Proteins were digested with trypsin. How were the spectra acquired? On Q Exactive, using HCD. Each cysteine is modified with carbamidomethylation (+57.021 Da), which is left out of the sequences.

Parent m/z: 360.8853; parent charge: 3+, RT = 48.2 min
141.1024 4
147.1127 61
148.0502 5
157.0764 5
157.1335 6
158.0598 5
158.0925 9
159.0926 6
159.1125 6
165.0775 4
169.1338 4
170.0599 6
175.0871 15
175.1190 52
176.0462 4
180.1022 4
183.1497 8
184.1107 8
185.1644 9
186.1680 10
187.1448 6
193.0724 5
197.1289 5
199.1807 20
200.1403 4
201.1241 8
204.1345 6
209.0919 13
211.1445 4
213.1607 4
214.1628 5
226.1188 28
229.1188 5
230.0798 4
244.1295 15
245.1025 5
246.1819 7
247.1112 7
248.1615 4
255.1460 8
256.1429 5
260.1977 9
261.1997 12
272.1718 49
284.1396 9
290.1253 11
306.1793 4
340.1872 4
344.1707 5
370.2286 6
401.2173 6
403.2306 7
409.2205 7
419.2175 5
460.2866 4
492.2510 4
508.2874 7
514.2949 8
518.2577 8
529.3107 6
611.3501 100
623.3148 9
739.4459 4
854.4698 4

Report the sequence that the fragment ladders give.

The neutral mass is 1079.634 Da for the 3+ precursor at m/z 360.8853.

y ions in order from the C-terminus, measured from water plus a proton (19.018):
y1 175.1190: +156.1012 = R
y2 272.1718: +97.0528 = P
y3 401.2173: +129.0455 = E
y4 514.2949: +113.0776 = L/I
y5 611.3501: +97.0552 = P
y6 739.4459: +128.0958 = K
y7 854.4698: +115.0239 = D
Spacing between the final y ion and MH+: 226.17 = perhaps L/I + L/I

Partial sequence: [226.17]DKPLEPR. L stands for leucine or isoleucine, which have the same mass.

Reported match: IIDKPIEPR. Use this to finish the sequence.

226.17 = II (calculated 226.168)
Peptide mass: 1079.634 Da (calculated).

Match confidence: very strong
Annotation: y1-NH3 158.0925, y1 175.1190, a2 199.1807, y2-NH3 255.1460, y2 272.1718, y5++ 306.1793, int PIE 340.1872, y6++ 370.2286, y3 401.2173, y4 514.2949, y5 611.3501, y6 739.4459, y7 854.4698